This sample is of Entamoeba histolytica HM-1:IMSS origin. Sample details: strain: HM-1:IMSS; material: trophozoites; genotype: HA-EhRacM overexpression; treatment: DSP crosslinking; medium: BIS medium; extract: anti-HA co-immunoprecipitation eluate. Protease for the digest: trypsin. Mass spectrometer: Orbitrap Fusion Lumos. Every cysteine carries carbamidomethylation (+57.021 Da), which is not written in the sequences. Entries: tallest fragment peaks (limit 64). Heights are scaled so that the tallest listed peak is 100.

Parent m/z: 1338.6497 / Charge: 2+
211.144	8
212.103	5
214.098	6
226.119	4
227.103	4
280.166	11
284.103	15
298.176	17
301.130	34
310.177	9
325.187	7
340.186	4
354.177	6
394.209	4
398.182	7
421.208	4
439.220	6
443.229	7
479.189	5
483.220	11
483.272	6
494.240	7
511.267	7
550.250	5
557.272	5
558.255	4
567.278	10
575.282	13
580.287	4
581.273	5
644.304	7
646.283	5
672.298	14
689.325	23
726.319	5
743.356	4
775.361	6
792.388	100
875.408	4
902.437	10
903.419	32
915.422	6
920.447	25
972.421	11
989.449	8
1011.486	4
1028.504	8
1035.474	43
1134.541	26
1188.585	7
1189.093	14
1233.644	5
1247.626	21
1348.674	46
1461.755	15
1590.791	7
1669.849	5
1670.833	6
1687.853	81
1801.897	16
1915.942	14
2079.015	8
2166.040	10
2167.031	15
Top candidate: WNPLSYNNPEITLVDQPQQEYK, confident, 99%
Mods: none
Formula: C121H178N30O39
Calculated monoisotopic mass: 2675.2867 Da
Mass error: -0.7 ppm
Bonds covered: 18 of 21
Protein: START domain-containing protein (EHI_080260, C4M8Y1)
Measured neutral mass: 2675.285 Da
Fragment annotation: int. PL 211.144 | int. NP 212.103 | int. QP 226.119 | int. PE 227.103 | int. PLS-18 280.166 | b2-17 284.103 | int. PLS 298.176 | b2 301.130 | y2 310.177 | int. NPL 325.187 | int. PEI 340.186 | int. QPQ 354.177 | b3 398.182 | y3-18 421.208 | y3 439.220 | int. SYNN 479.189 | int. PQQE 483.220 | a4 483.272 | b4-17 494.240 | b4 511.267 | y4-17 550.250 | y4 567.278 | int. PLSYN 575.282 | b5-18 580.287 | b5-17 581.273 | int. PQQEY 646.283 | int. PLSYNN 689.325 | b6-18 743.356 | y6-17 775.361 | y6 792.388 | b7 875.408 | y7-18 902.437 | y7-17 903.419 | y7 920.447 | b8-17 972.421 | b8 989.449 | y8 1035.474 | y9 1134.541 | y20^2 1188.585 | y20^2 iso1 1189.093 | y10 1247.626 | y11 1348.674 | y12 1461.755 | y13 1590.791 | y14-18 1669.849 | y14-17 1670.833 | y14 1687.853 | y15 1801.897 | y16 1915.942 | y17 2079.015 | y18 2166.040 | y18 iso1 2167.031